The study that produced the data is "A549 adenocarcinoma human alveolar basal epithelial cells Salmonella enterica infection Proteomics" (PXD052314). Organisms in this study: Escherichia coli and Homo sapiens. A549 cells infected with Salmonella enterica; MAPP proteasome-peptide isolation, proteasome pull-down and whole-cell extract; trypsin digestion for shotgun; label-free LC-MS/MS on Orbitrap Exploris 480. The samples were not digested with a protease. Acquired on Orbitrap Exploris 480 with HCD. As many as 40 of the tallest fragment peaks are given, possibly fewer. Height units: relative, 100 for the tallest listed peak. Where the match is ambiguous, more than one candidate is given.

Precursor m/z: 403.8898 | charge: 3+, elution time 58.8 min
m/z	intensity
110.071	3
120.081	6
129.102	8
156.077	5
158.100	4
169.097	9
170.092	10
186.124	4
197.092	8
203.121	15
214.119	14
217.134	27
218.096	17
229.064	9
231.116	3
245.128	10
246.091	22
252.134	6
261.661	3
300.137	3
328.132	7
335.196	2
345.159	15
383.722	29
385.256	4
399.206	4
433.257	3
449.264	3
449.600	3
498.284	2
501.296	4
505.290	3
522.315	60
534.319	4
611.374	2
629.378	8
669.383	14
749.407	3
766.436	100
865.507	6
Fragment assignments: 110.071 imm(H); 120.081 imm(F); 156.077 y1; 186.124 a2; 197.092 b2-NH3; 203.121 internal-MV-CO; 214.119 b2; 217.134 internal-PF-CO; 218.096 internal-NM-CO; 231.116 internal-MV; 245.128 internal-PF; 246.091 internal-NM; 261.661 y4++; 328.132 b3-NH3; 335.196 y5++; 345.159 b3; 383.722 y6++; 433.257 y7++; 498.284 internal-PFPR; 505.290 y4-NH3; 522.315 y4; 669.383 y5; 749.407 y6-NH3; 766.436 y6; 865.507 y7
Putative peptide: VNMVPFPRLH, secure
Monoisotopic mass: 1208.6488 Da | Explained intensity: 82% | Bond coverage: 6 of 9 | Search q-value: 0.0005 | Measured neutral mass: 1208.648 Da | Order not fixed by the main ion series: V1-N2, P7-L9